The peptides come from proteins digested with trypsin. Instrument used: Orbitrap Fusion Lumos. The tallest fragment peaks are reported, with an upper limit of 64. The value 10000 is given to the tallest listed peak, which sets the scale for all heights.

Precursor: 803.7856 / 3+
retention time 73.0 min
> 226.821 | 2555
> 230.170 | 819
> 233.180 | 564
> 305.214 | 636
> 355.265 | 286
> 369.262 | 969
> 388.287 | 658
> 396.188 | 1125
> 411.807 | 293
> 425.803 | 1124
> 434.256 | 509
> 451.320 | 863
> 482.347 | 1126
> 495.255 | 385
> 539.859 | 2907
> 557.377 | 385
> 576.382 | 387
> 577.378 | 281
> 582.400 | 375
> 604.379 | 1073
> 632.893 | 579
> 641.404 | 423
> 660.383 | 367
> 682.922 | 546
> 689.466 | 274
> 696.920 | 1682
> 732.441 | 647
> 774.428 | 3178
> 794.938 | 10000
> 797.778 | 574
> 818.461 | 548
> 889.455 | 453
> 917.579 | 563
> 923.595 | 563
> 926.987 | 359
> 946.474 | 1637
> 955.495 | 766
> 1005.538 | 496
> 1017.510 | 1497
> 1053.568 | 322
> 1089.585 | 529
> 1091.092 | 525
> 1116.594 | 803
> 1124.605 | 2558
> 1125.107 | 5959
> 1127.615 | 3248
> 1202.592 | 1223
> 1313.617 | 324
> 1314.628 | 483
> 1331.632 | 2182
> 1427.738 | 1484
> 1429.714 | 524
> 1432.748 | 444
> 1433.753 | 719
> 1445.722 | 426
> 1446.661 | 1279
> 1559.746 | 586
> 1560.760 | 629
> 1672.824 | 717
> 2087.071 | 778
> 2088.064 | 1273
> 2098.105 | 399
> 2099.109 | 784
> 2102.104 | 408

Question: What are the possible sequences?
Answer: [TMTpro]-K[TMTpro]LLDEGQAGDNCGVLLR
Estimated probability: 99%

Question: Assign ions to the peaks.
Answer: {"557.377": "y5", "660.383": "y6 +C", "774.428": "y7 +N", "889.455": "y8 +D", "946.474": "y9 +G", "1017.510": "y10 +A", "1202.592": "y12 +GQ", "1331.632": "y13 +E", "1446.661": "y14 +D", "1559.746": "y15 +L", "1672.824": "y16 +L", "369.262": "b1^2 +[TMTpro]-K[TMTpro]", "425.803": "b2^2 +L", "482.347": "b3^2 +L", "539.859": "b4^2 +D", "604.379": "b5^2 +E", "632.893": "b6^2 +G", "696.920": "b7^2 +Q", "732.441": "b8^2 +A", "818.461": "b10^2 +GD", "926.987": "b12^2 +NC", "955.495": "b13^2 +G", "1313.617": "y13-H2O", "797.778": "parent-H2O^3", "305.214": "whole tag", "1314.628": "y13-H2O isotope", "1560.760": "y15 isotope"}